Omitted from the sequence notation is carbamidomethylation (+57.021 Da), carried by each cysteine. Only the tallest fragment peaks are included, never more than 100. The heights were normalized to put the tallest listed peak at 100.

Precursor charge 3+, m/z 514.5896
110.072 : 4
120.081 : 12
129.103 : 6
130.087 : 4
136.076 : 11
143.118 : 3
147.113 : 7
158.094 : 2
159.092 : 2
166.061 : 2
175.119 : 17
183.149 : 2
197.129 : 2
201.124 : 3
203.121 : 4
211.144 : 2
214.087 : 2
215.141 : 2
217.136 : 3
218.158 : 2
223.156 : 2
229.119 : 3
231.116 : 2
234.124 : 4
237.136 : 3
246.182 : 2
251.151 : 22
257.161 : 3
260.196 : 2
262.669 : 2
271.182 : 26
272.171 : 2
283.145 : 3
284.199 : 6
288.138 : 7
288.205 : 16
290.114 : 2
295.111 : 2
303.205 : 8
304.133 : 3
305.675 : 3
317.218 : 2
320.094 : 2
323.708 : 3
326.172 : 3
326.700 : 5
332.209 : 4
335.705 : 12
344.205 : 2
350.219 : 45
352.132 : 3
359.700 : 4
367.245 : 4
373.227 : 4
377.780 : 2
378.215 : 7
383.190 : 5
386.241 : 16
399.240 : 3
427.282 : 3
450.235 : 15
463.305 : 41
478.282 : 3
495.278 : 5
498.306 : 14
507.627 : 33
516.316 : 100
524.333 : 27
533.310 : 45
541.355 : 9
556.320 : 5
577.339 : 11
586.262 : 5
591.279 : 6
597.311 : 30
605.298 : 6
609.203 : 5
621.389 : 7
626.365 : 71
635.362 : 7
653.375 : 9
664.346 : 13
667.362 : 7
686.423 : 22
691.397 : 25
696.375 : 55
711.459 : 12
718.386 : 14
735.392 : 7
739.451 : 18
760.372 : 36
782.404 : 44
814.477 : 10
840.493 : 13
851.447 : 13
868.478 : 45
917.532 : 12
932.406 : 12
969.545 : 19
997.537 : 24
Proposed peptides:
1. LHVLM[Oxidation]GDYFM[Oxidation]GVK - 0.99
Modified residues: oxidation on M5 and oxidation on M10
Calculated mass: 1540.7418 Da
Precursor error: +3.3 ppm
Intensity explained: 33%
Bond coverage: 11 of 12
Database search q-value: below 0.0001
Species: Toxoplasma gondii
Ions assigned: y6-CH4SO 696.375 | b3 350.219 | y5-CH4SO 533.310 | b4 463.305 | y6 760.372 | y5 597.311 | b2 251.151 | y4-CH4SO 386.241 | y4 450.235 | b7-CH4SO 718.386 | F immonium 120.081 | Y immonium 136.076 | y3 303.205 | b6 667.362 | y1 147.113 | y1-H2O 129.103 | H immonium 110.072 | y1-NH3 130.087 | b3-H2O 332.209 | int FM[Oxidation]G 352.132 | int M[Oxidation]GV 304.133 | b5^2+ 305.675 | a2 223.156 | int M[Oxidation]GD 320.094 | y2 246.182

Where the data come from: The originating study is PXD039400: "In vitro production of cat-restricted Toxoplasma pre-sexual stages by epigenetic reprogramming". Organisms in this study: Homo sapiens and Toxoplasma gondii RH. Sample conditions: strain: RH AP2XII-1 mAID / AP2XI-2 mAID; material: infected human foreskin fibroblast cells; genotype: AP2XII-1 and AP2XI-2 conditional double knockdown (auxin-inducible degron); treatment: indole-3-acetic acid (AP2 depletion); time: 48 h; medium: DMEM with 10% fetal bovine serum. enzyme=trypsin. Instrument of acquisition: Q Exactive HF.